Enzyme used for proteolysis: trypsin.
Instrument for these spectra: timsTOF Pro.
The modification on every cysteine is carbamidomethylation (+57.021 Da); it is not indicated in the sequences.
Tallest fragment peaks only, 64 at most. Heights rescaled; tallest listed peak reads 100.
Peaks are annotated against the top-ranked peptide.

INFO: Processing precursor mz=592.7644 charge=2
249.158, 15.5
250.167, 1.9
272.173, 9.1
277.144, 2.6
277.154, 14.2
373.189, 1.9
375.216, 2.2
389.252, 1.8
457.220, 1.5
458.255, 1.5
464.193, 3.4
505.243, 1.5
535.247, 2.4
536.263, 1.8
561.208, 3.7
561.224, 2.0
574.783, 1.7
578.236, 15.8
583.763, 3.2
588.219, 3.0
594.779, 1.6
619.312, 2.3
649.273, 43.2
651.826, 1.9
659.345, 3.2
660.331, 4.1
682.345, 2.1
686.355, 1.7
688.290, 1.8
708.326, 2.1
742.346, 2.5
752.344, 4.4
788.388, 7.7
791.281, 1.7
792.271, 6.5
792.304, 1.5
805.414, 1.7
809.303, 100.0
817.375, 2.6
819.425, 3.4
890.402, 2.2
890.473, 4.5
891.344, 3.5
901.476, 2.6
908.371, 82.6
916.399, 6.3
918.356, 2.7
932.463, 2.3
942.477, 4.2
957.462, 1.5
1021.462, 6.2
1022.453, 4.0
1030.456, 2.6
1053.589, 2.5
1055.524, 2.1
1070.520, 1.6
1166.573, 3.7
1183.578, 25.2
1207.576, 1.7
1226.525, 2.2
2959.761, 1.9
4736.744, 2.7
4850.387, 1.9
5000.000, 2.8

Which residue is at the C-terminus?
Arginine (R)

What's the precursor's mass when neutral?
It is 1183.514 Da, since (m/z − 1.00728) × 2 gives that value.

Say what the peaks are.
a2 at 249.16 | b2 at 277.15 | int LVC at 373.19 | y3 at 464.19 | y4-NH3 at 561.21 | y4 at 578.24 | prec-H2O++ at 583.76 | y5 at 649.27 | y6-NH3 at 792.27 | y6 at 809.30 | y7-NH3 at 891.34 | y7 at 908.37 | y8 at 1021.46

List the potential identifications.
YLVCANCER
Estimated probability: 99%

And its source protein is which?
Guanine nucleotide exchange factor MSS4-like protein (EDS130_LOCUS25667, A0A814U7S6, Adineta ricciae), residues 96 to 104 (not unique: other genes encoding it, 2).

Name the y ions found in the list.
y3, y4, y5, y6, y7 and y8.